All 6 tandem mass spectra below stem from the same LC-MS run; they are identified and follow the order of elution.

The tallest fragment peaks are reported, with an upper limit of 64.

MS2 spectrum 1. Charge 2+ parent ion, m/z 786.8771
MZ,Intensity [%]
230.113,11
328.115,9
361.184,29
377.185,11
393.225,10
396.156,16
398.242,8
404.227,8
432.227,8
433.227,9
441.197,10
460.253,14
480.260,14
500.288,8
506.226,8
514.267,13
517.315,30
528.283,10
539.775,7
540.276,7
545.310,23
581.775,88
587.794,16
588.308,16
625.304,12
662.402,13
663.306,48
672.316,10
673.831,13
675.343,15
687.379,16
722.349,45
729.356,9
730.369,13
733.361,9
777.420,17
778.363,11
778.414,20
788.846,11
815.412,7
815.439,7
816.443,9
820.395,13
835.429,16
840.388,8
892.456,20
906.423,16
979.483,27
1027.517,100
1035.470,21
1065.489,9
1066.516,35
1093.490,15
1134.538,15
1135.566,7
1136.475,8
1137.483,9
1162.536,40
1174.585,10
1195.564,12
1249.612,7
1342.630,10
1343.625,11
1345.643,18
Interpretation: DRGQIYSASDWFK
Posterior probability: 0.90
Marked peaks:
* 377.185 = y6^2
* 480.260 = y3
* 729.356 = y12^2
* 733.361 = b6
* 778.363 = prec-NH3^2
* 820.395 = b7
* 840.388 = y7
* 1065.489 = a10
* 1093.490 = b10

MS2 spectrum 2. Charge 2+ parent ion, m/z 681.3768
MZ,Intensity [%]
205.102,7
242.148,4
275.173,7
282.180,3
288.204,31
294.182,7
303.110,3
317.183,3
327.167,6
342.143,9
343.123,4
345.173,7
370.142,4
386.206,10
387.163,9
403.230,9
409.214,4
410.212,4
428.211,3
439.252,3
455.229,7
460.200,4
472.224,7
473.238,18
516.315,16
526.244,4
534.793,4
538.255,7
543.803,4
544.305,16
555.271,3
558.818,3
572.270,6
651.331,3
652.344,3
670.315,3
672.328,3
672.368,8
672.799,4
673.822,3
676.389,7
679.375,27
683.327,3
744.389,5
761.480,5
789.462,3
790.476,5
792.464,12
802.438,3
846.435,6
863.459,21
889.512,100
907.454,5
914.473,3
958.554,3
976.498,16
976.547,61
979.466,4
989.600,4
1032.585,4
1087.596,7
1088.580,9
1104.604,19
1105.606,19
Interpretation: SGIQSPIYIDLR
Posterior probability: 0.99
Marked peaks:
* 242.148 = int(IQ)
* 288.204 = y2
* 386.206 = b4
* 403.230 = y3
* 455.229 = b5-H2O
* 473.238 = b5
* 516.315 = y4
* 543.803 = y9-H2O^2
* 672.368 = prec-H2O^2
* 679.375 = y5
* 792.464 = y6
* 846.435 = b8
* 889.512 = y7
* 976.547 = y8
* 1104.604 = y9
* 1105.606 = y9 isotope

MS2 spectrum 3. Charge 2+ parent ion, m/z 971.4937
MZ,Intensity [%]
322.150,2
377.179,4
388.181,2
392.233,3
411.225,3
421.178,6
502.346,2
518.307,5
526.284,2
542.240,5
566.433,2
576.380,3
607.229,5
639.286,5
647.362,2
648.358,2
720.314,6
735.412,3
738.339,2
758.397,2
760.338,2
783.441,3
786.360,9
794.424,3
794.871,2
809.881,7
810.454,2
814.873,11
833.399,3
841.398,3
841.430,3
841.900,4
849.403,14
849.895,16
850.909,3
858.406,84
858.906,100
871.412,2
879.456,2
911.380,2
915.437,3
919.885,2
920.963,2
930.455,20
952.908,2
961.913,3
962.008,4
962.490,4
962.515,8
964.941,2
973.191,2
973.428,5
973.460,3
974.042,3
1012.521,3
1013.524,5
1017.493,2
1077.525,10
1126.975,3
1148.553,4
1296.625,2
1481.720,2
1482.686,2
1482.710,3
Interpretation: IIPHGEFAFPIIDDSDR
Posterior probability: 0.99
Marked peaks:
* 377.179 = y3
* 518.307 = b5
* 607.229 = y5
* 639.286 = int(PHGEFA)
* 647.362 = b6
* 720.314 = y6
* 794.424 = b7
* 809.881 = y14^2
* 833.399 = y7
* 849.403 = y15-H2O^2
* 849.895 = y15-NH3^2
* 858.406 = y15^2
* 858.906 = y15^2 isotope
* 930.455 = y8
* 962.490 = prec-H2O^2
* 1012.521 = b9
* 1077.525 = y9
* 1148.553 = y10
* 1481.720 = y13

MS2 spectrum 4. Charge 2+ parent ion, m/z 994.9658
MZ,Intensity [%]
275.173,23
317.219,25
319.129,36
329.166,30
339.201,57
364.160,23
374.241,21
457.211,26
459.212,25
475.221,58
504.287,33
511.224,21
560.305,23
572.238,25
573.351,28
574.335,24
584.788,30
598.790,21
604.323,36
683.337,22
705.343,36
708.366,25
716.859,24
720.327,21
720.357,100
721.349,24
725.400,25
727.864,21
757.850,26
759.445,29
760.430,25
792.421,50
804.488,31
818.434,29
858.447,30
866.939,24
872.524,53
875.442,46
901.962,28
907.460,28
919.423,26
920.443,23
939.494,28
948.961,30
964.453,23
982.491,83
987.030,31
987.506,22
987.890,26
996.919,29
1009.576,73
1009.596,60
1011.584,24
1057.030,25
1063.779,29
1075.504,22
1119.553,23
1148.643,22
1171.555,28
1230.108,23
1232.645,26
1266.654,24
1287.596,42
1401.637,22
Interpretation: MEITLDTDYDPSAYLNK
Posterior probability: 0.90
Marked peaks:
* 374.241 = y3
* 457.211 = b4-H2O
* 475.221 = b4
* 757.850 = y13^2
* 792.421 = y7
* 907.460 = y8
* 919.423 = b8
* 920.443 = y16-H2O^2
* 1401.637 = y12

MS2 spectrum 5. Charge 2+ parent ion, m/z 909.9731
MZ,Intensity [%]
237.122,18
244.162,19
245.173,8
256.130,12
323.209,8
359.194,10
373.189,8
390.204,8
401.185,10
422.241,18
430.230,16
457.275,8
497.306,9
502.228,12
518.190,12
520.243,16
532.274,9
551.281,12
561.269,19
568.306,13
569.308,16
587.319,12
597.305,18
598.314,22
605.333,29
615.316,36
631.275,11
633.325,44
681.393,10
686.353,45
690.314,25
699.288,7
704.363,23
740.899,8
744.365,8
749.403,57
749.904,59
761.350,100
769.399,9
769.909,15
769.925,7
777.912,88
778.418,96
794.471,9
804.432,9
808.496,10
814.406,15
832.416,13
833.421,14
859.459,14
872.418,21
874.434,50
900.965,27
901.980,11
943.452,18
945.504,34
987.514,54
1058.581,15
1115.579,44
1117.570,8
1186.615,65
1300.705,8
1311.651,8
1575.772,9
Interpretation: TYGPTLAQLIAEMADPK
Posterior probability: 0.99
Marked peaks:
* 237.122 = a2
* 244.162 = y2
* 256.130 = int(GPT)
* 359.194 = y3
* 401.185 = b4-H2O
* 430.230 = y4
* 502.228 = b5-H2O
* 520.243 = b5
* 561.269 = y5
* 605.333 = a6
* 615.316 = b6-H2O
* 633.325 = b6
* 686.353 = b7-H2O
* 690.314 = y6
* 704.363 = b7
* 740.899 = y14-NH3^2
* 749.403 = y14^2
* 749.904 = y14^2 isotope
* 761.350 = y7
* 769.399 = y15-NH3^2
* 777.912 = y15^2
* 778.418 = y15^2 isotope
* 814.406 = b8-H2O
* 832.416 = b8
* 833.421 = b8 isotope
* 874.434 = y8
* 900.965 = prec-H2O^2
* 945.504 = b9
* 987.514 = y9
* 1058.581 = b10
* 1115.579 = y10
* 1186.615 = y11
* 1575.772 = b15

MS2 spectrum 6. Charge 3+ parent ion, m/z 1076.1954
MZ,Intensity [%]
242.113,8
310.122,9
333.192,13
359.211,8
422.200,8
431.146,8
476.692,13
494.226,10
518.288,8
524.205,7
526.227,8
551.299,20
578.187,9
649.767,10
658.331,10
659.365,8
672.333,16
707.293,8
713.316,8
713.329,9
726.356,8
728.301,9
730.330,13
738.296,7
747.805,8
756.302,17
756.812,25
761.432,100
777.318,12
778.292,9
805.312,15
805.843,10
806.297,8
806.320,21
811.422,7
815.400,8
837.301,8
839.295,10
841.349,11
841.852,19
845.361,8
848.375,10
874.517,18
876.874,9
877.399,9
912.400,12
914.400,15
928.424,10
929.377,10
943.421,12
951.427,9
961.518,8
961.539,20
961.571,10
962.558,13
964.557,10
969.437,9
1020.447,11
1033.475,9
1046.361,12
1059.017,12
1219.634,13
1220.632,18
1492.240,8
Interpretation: WC(cam)AC(cam)NIFSTQNEVAAALAEESIPIFAWK
Posterior probability: 0.90
Marked peaks:
* 333.192 = y2
* 551.299 = y4
* 578.187 = b4
* 761.432 = y6
* 777.318 = a6
* 805.312 = b6
* 874.517 = y7
* 961.539 = y8
* 1219.634 = y10
* 1220.632 = y10 isotope

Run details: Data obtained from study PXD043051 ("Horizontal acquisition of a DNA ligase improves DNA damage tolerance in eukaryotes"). The sample was prepared from Adineta vaga. Sample details: material: whole animal soluble protein extract. Protease: trypsin. The experiment used timsTOF Pro as its mass spectrometer.